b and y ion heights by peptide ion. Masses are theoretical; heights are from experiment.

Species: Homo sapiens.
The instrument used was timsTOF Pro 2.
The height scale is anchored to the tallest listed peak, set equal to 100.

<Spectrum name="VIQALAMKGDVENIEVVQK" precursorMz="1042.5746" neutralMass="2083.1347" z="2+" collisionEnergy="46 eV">
<peak_mz>275.171 374.240 412.255 473.308 525.340 596.377 602.351 829.478 1172.616 1229.637 1559.810</peak_mz>
<I>78 100 19 78 43 19 41 39 100 98 57</I>
<label>"y(2)" "y(3)" "b(4)" "y(4)" "b(5)" "b(6)" "y(5)" "y(7)" "y(10)" "y(11)" "y(14)"</label>
</Spectrum>

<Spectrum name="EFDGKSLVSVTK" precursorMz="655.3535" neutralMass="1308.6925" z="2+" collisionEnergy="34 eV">
<peak_mz>248.160 277.118 347.229 434.261 449.167 533.329 577.262 646.413 664.294 733.445 861.540 876.446 918.562 963.478 1033.589 1062.547 1163.594 1180.657</peak_mz>
<I>100 54 15 92 83 31 14 14 50 57 32 82 61 32 38 29 15 83</I>
<label>"y(2)" "b(2)" "y(3)" "y(4)" "b(4)" "y(5)" "b(5)" "y(6)" "b(6)" "y(7)" "y(8)" "b(8)" "y(9)" "b(9)" "y(10)" "b(10)" "b(11)" "y(11)"</label>
</Spectrum>

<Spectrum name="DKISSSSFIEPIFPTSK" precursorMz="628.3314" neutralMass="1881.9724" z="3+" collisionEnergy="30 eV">
<peak_mz>244.129 335.193 357.213 395.229 432.245 483.251 579.314 618.309 692.398 705.341 789.451 852.410 918.493 965.494 1031.577 1094.536</peak_mz>
<I>19 45 31 100 55 20 58 35 23 50 60 19 43 8 9 28</I>
<label>"b(2)" "y(3)" "b(3)" "y(7)^2+" "y(4)" "b(9)^2+" "y(5)" "b(6)" "y(6)" "b(7)" "y(7)" "b(8)" "y(8)" "b(9)" "y(9)" "b(10)"</label>
</Spectrum>

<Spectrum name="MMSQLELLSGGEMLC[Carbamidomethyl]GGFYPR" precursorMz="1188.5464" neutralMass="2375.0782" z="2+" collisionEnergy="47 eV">
<peak_mz>272.172 435.235 582.303 696.346 720.305 833.390 856.377 946.474 969.461 1033.506 1090.527 1100.502 1147.549 1229.544 1286.566 1343.587 1407.632 1430.619 1520.716 1543.703 1656.787</peak_mz>
<I>12 50 66 70 50 100 26 12 64 58 29 12 50 14 44 70 48 18 39 15 39</I>
<label>"y(2)" "y(3)" "y(4)" "y(6)" "b(6)" "b(7)" "y(7)" "b(8)" "y(8)" "b(9)" "b(10)" "y(9)" "b(11)" "y(10)" "y(11)" "y(12)" "b(13)" "y(13)" "b(14)" "y(14)" "y(15)"</label>
</Spectrum>

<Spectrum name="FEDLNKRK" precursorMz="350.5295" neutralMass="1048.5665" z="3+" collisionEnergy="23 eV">
<peak_mz>303.214 329.722 387.235 431.309 451.756 545.352 658.436 773.463</peak_mz>
<I>73 53 83 100 76 93 36 75</I>
<label>"y(2)" "y(5)^2+" "y(6)^2+" "y(3)" "y(7)^2+" "y(4)" "y(5)" "y(6)"</label>
</Spectrum>

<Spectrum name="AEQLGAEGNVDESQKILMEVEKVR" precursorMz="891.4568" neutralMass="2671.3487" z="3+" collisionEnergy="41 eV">
<peak_mz>201.087 329.146 402.282 442.230 499.251 502.284 531.325 570.288 622.873 630.393 686.903 699.331 730.419 756.352 759.436 852.453 870.395 890.476 891.947 901.988 959.009 969.464 987.520 1003.560 1052.041 1087.560 1116.070 1172.612</peak_mz>
<I>100 83 81 79 17 16 68 17 38 43 36 46 38 17 17 94 40 19 70 62 33 71 90 67 92 43 86 84</I>
<label>"b(2)" "b(3)" "y(3)" "b(4)" "b(5)" "y(8)^2+" "y(4)" "b(6)" "y(10)^2+" "y(5)" "y(11)^2+" "b(7)" "y(12)^2+" "b(8)" "y(6)" "y(14)^2+" "b(9)" "y(7)" "b(17)^2+" "y(15)^2+" "y(16)^2+" "b(10)" "y(17)^2+" "y(8)" "y(18)^2+" "y(19)^2+" "y(20)^2+" "y(21)^2+"</label>
</Spectrum>

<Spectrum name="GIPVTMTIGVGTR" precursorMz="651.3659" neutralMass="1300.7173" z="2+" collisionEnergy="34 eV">
<peak_mz>268.166 276.167 333.188 432.257 468.282 489.278 599.322 602.362 700.370 703.410 813.454 834.450 935.498 1034.566 1131.619</peak_mz>
<I>31 13 29 24 93 100 79 30 11 64 57 60 56 40 40</I>
<label>"b(3)" "y(2)" "y(3)" "y(4)" "b(5)" "y(5)" "b(6)" "y(6)" "b(7)" "y(7)" "b(8)" "y(8)" "y(9)" "y(10)" "y(11)"</label>
</Spectrum>

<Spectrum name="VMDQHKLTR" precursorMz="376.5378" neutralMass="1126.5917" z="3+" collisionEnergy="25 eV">
<peak_mz>276.167 327.706 389.251 391.735 449.249 474.202 477.247 514.769 517.346 654.405 782.463 897.490</peak_mz>
<I>16 41 41 23 10 11 11 41 100 51 9 23</I>
<label>"y(2)" "y(5)^2+" "y(3)" "y(6)^2+" "y(7)^2+" "b(4)" "b(8)^2+" "y(8)^2+" "y(4)" "y(5)" "y(6)" "y(7)"</label>
</Spectrum>

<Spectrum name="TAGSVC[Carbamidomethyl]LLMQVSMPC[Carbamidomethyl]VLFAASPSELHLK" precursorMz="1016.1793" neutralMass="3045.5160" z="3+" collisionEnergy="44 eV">
<peak_mz>397.256 416.214 455.753 510.340 576.245 656.867 689.329 802.413 823.467 834.943 900.463 910.499 933.453 981.536 1052.573 1057.542 1061.512 1123.062 1160.580 1179.605 1199.642 1236.147 1247.612 1312.726 1316.162 1365.696 1411.794 1668.878</peak_mz>
<I>31 100 56 13 13 62 91 79 53 75 53 34 16 95 26 84 51 62 40 27 49 29 49 45 29 16 13 62</I>
<label>"y(3)" "b(5)" "y(8)^2+" "y(4)" "b(6)" "y(12)^2+" "b(7)" "b(8)" "y(7)" "y(15)^2+" "y(16)^2+" "y(8)" "b(9)" "y(9)" "y(10)" "y(19)^2+" "b(10)" "y(20)^2+" "b(11)" "y(21)^2+" "y(11)" "y(22)^2+" "b(12)" "y(12)" "y(23)^2+" "y(24)^2+" "y(13)" "y(15)"</label>
</Spectrum>